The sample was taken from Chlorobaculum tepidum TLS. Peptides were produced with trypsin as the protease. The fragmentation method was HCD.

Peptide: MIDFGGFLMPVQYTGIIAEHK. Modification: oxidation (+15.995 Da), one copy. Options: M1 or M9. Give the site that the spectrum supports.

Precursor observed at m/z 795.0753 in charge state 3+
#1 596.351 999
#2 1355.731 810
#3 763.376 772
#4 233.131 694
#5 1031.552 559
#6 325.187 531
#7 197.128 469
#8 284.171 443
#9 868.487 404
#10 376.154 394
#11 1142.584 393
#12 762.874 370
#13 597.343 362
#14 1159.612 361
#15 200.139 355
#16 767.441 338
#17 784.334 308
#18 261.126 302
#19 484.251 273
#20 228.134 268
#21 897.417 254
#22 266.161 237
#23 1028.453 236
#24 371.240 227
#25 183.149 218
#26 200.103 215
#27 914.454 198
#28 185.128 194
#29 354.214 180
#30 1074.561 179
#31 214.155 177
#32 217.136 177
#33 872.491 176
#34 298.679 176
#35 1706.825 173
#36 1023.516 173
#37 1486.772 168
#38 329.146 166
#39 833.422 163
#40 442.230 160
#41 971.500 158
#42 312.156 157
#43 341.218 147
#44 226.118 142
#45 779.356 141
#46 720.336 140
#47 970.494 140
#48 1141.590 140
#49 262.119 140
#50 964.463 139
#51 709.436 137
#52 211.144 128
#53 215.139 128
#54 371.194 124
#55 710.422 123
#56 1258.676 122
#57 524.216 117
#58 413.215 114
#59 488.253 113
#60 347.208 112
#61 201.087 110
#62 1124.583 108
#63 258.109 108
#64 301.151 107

M1 is the site: M(ox)IDFGGFLMPVQYTGIIAEHK. Checked against b2 at 261.126, b3 at 376.154 and b7 at 784.334: M1 fits, no fit for M9.

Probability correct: 90%
Peak annotations: internal IA (185.128) | b2-CH4SO (197.128) | internal VQ-CO (200.139) | internal AE (201.087) | internal VQ (228.134) | a2 (233.131) | b2 (261.126) | internal FGG (262.119) | y2-H2O (266.161) | y2 (284.171) | b3-CH4SO (312.156) | internal PVQ (325.187) | b3 (376.154) | y3 (413.215) | y4 (484.251) | internal PVQY (488.253) | y6 (710.422) | b7-CH4SO (720.336) | y7 (767.441) | b7 (784.334) | b8-CH4SO (833.422) | y8 (868.487) | b8 (897.417) | b9-CH4SO (964.463) | b9 (1028.453) | y9 (1031.552) | y10-H2O (1141.590) | y10-NH3 (1142.584) | y10 (1159.612) | y11 (1258.676) | y12 (1355.731) | y13 (1486.772)